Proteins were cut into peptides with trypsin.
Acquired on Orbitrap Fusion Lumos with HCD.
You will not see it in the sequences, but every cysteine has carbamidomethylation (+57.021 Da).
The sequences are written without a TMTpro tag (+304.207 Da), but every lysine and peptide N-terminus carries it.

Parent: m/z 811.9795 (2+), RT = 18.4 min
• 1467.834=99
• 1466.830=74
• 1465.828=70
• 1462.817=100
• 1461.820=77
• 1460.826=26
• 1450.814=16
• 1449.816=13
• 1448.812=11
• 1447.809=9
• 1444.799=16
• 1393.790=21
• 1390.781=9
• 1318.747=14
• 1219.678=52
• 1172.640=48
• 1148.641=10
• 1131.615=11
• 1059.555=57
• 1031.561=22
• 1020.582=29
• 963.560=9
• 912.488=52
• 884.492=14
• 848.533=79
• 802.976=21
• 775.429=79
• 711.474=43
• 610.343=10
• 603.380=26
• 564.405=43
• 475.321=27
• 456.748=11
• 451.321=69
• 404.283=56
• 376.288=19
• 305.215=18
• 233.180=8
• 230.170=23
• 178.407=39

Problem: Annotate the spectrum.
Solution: y1 +K at 451.321, y2 +I at 564.405, y3 +F at 711.474, y4 +H at 848.533, y5 +D at 963.560, y6 +G at 1020.582, y7 +Q at 1148.641, y8 +A at 1219.678, y8++ at 610.343, b1 +V at 404.283, b2 +A at 475.321, b3 +Q at 603.380, b5 +GD at 775.429, b6 +H at 912.488, b6++ at 456.748, b7 +F at 1059.555, b8 +I at 1172.640, y7-NH3 at 1131.615, a1 at 376.288, a6 at 884.492, a7 at 1031.561, parent-H2O++ at 802.976, whole tag at 305.215

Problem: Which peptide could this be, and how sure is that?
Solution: VAQGDHFIK (confidence 0.99)

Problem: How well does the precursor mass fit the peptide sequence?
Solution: The expected m/z is 811.9791, making the error +0.4 ppm.